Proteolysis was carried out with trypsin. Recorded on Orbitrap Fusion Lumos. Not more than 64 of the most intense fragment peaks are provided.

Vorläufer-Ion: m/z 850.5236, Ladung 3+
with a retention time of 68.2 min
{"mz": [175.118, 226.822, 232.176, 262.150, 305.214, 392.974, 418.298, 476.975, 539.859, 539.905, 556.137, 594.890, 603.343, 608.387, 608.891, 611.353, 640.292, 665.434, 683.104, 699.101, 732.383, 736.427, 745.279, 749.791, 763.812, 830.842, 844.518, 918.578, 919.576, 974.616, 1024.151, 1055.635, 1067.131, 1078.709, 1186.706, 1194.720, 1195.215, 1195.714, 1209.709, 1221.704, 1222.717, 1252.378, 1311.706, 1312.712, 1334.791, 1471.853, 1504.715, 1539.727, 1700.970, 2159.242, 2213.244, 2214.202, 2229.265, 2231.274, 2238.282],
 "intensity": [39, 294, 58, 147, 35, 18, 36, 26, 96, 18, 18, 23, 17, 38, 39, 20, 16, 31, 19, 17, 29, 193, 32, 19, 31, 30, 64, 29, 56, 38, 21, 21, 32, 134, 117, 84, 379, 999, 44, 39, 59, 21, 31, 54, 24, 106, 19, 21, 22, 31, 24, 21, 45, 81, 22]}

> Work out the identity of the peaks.
175.118 [y1], 262.150 [y2], 305.214 [whole tag], 418.298 [b1], 539.859 [b4++], 603.343 [y5], 608.387 [b5++], 608.891 [b5++ iso1], 611.353 [y8++], 732.383 [y6], 736.427 [y10++], 844.518 [prec-H2O+++], 1078.709 [b4], 1221.704 [y8], 1334.791 [y9], 1471.853 [y10]

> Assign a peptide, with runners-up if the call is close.
(tmtpro)-LK(tmtpro)LDHLGK(tmtpro)EVLESR
Reliability: 99%